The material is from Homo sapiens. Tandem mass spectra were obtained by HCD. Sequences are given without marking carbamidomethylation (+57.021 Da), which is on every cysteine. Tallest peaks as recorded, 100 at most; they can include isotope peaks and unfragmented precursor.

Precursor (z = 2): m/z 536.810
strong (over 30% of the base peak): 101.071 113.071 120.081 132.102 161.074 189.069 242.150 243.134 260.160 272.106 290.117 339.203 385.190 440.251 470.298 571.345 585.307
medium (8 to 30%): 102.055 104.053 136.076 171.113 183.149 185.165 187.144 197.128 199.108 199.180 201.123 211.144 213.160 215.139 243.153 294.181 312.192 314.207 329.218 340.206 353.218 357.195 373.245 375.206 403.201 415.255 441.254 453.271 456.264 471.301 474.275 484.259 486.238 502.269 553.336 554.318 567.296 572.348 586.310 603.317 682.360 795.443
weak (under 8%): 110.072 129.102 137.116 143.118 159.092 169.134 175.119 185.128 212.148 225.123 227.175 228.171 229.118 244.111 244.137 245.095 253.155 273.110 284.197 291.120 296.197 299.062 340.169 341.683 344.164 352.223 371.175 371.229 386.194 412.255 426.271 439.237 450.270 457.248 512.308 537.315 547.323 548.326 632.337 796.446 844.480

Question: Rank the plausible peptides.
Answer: GMTLVTPLQL
Reliability: confident

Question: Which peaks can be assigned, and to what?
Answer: 132.102 is y1+, 260.160 is y2+, 373.245 is y3+, 470.298 is y4+, 571.345 is y5+, 189.069 is b2+, 290.117 is b3+, 403.201 is b4+, 502.269 is b5+, 603.317 is b6+, 242.150 is y2-H2O+, 243.134 is y2-NH3+, 453.271 is y4-NH3+, 553.336 is y5-H2O+, 554.318 is y5-NH3+, 272.106 is b3-H2O+, 385.190 is b4-H2O+, 484.259 is b5-H2O+, 585.307 is b6-H2O+, 682.360 is b7-H2O+, 795.443 is b8-H2O+, 161.074 is a2+, 375.206 is a4+, 474.275 is a5+, 171.113 is internal TP-CO, 183.149 is internal PL-CO, 185.165 is internal LV-CO, 187.144 is internal TL-CO, 197.128 is internal TL-H2O, 199.108 is internal TP, 201.123 is internal VT, 211.144 is internal PL, 213.160 is internal LV, 215.139 is internal TL, 294.181 is internal TPL-H2O, 296.197 is internal TLV-H2O, 312.192 is internal TPL, 314.207 is internal TLV, 339.203 is internal PLQ, 415.255 is internal TLVT, 440.251 is internal TPLQ, 101.071 is imm Q, 104.053 is imm M, 212.148 is internal PL M+1, 243.153 is y2-H2O+ M+1, 244.137 is y2-NH3+ M+1, 273.110 is b3-H2O+ M+1, 291.120 is b3+ M+1, 340.206 is internal PLQ M+1, 386.194 is b4-H2O+ M+1, 441.254 is internal TPLQ M+1, 471.301 is y4+ M+1, 572.348 is y5+ M+1, 586.310 is b6-H2O+ M+1, 796.446 is b8-H2O+ M+1

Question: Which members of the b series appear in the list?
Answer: b2, b3, b4, b5 and b6.

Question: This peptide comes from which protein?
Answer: ATP-dependent RNA helicase A (DHX9, Q08211), residues 1058 to 1067.

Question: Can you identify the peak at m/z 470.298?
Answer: Identity of m/z 470.298: y4+ - the last 4 residues (PLQL), charge 1+.